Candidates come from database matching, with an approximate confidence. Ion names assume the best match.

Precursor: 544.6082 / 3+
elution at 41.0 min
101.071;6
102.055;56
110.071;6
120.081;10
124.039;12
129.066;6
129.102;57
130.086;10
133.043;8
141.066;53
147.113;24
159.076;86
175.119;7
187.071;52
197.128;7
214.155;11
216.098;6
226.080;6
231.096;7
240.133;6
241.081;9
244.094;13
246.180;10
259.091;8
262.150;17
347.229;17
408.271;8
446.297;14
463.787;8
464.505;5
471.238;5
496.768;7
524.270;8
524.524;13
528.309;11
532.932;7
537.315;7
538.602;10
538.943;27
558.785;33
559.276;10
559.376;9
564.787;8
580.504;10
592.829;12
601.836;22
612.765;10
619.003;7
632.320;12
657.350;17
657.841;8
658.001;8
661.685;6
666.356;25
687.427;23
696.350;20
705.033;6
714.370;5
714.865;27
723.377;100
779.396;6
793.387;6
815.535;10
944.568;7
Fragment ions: y_1 +K (147.113) | y_2 +V (246.180) | y_3 +T (347.229) | y_4 +V (446.297) | y_5 +I (559.376) | y_8 +KGA (815.535) | y_8++ (408.271) | y_9 +E (944.568) | y_10++ +E (537.315) | y_11++ +E (601.836) | y_12++ +E (666.356) | y_13++ +N (723.377) | b_2 +GE (187.071) | y_1-H2O (129.102) | y_1-NH3 (130.086) | y_9-H2O++ (463.787) | y_10-H2O++ (528.309) | y_11-H2O++ (592.829) | y_12-H2O++ (657.350) | y_12-NH3++ (657.841) | y_13-H2O++ (714.370) | y_13-NH3++ (714.865) | a_2 (159.076) | p-H2O+++ (538.602) | internal-GA-CO (101.071) | internal-GA (129.066) | internal-EN-CO (216.098) | internal-EN-H2O (226.080) | internal-EE-CO (231.096) | internal-EE-H2O (241.081) | internal-EN (244.094) | internal-EE (259.091) | immonium E (102.055)
Putative IDs:
1. GENEEEEKGAIVTVK, 0.99
Chemical formula: C68H114N18O28 | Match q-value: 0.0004 | Measured neutral mass: 1630.803 Da

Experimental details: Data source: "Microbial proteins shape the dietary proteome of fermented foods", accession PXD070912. The sample: material: tempeh; extract: SDS lysate, S-Trap tryptic peptides. Digest: trypsin. Fragment spectra were generated by HCD and measured on Orbitrap Exploris 480.